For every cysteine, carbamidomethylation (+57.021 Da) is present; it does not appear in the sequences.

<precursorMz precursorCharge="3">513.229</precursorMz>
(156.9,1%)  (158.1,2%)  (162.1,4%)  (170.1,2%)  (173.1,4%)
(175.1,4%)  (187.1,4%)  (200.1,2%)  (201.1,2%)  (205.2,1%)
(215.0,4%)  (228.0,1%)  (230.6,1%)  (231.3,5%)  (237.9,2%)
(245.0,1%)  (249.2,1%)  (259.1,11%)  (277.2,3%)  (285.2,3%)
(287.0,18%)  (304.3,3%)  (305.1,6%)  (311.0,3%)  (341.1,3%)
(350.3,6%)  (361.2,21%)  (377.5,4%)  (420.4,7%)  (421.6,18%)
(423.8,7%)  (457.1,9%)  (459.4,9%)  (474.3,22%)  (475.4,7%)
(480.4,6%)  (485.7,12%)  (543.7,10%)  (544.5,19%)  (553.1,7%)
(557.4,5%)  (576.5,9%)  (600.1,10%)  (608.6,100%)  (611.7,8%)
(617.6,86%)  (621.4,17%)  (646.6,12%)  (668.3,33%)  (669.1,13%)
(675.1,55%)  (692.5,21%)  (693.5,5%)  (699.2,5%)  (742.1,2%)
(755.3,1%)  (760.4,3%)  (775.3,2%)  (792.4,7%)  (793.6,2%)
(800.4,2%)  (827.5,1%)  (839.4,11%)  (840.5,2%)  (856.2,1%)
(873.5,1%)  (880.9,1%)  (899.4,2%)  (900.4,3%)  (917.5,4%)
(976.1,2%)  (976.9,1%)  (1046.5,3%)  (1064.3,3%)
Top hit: [Acetyl]-FDEQHFAM[Oxidation]IGER
P(correct): 80%
Competing matches: something unlisted, 20%
Neutral mass: 1536.665 Da
Peak annotations: y10-H2O++ or b10-H2O++ = 608.6, y10++ = 617.6, y11++ = 675.1, y4 = 474.3, y3 = 361.2, y6 = 692.5, y5 = 621.4, y7 = 839.4, b7++ = 459.4, b6++ = 423.8, y7++ = 420.4, y4 13C = 475.4, y9++ = 553.1, b2 = 305.1, b5++ = 350.3, b5 = 699.2, y6 13C = 693.5, a1 = 162.1, b7 = 917.5, y1 = 175.1, a2 = 277.2, y2 = 304.3, b8-H2O = 1046.5, b8 = 1064.3, b7-NH3 = 900.4, y1-NH3 = 158.1, y7 13C = 840.5

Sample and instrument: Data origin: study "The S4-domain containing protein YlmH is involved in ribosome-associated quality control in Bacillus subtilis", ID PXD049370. The specimen is from Bacillus subtilis subsp. subtilis str. 168. Sample conditions: strain: 168; material: cells; medium: LB; extract: anti-FLAG affinity pull-down, in-gel tryptic digest. Protease: trypsin. Instrument = Q Exactive Plus. The fragment scans are low resolution (about ±0.5 m/z).